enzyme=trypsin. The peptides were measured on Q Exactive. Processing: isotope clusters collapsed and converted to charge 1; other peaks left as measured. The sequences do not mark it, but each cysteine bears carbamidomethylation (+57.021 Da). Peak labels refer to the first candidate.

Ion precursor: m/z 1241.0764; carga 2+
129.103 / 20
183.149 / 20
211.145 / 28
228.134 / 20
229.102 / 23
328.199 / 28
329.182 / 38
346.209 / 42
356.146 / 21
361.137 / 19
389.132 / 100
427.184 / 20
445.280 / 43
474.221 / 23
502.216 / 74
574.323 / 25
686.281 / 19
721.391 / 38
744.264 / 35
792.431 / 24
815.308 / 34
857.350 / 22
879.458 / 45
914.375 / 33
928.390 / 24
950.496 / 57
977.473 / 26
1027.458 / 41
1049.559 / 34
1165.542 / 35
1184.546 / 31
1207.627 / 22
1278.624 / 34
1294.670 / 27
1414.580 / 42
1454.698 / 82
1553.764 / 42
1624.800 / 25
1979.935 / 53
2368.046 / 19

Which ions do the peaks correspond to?
- 346.209: y3
- 445.280: y4
- 574.323: y5
- 721.391: y6
- 792.431: y7
- 879.458: y8
- 950.496: y9
- 1049.559: y10
- 1207.627: y12
- 1294.670: y13
- 1454.698: y14
- 1553.764: y15
- 1624.800: y16
- 1979.935: y19
- 2368.046: y22
- 1184.546: y22(2+)
- 211.145: b2
- 502.216: b4
- 857.350: b7
- 928.390: b8
- 1027.458: b9
- 129.103: y1-H2O
- 328.199: y3-H2O
- 329.182: y3-NH3
- 1414.580: b13-H2O
- 183.149: a2
- 474.221: a4
- 228.134: int VQ
- 229.102: int PM
- 356.146: int PEE
- 389.132: int PMC
- 427.184: int PEEA
- 686.281: int PEEAVC

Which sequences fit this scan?
IPMCPEEAVCSSAVASAFEVQAK (secure, 99%)

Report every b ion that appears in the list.
b2, b4, b7, b8 and b9.

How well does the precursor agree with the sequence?
Theoretical m/z 1241.0766; mass error -0.1 ppm.